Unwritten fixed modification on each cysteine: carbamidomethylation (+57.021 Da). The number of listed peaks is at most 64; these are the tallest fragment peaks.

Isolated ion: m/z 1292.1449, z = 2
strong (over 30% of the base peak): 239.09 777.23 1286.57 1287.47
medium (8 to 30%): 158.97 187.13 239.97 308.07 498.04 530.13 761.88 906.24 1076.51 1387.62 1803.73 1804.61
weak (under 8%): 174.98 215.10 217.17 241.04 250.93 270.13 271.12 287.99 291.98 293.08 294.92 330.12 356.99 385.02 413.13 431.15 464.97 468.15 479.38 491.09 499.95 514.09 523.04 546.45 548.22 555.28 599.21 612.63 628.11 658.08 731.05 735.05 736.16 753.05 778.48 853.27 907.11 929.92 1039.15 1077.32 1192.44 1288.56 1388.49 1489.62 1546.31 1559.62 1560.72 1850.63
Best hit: TIDTWYEDATTPIAVEPYGSVVR - 99%
Modified residues: none | Intensity explained: 40% | Bonds covered: 11 of 22 | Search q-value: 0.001 | Measured neutral mass: 2582.275 Da
Assignments:
mz,ion
158.97,immonium W
174.98,y1+
187.13,a2+
215.10,b2+
330.12,b3+
413.13,b4-H2O+
431.15,b4+
599.21,b5-H2O+
777.23,y7+
906.24,y8+
907.11,y8+ isotope
1076.51,y10+
1286.57,y12+
1287.47,y12+ isotope
1387.62,y13+
1388.49,y13+ isotope
1489.62,b13-H2O+
1559.62,y15+
1803.73,y17+

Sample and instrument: Species in the dataset: Vibrio cholerae O1 biovar El Tor str. N16961 and Vibrio phage ICP1_2006_E. Sample conditions: strain: ICP1_2006_Dha_E deltaCRISPR deltacas2-3; material: purified ICP1 virions; genotype: PLE-negative host; treatment: infection with ICP1_2006_Dha_E deltaCRISPR deltacas2-3 at MOI 2.5. The digestion used trypsin. Mass spectrometer: Orbitrap Fusion Lumos. Fragmentation method: HCD. Expect fragment mass errors of up to 0.5 m/z.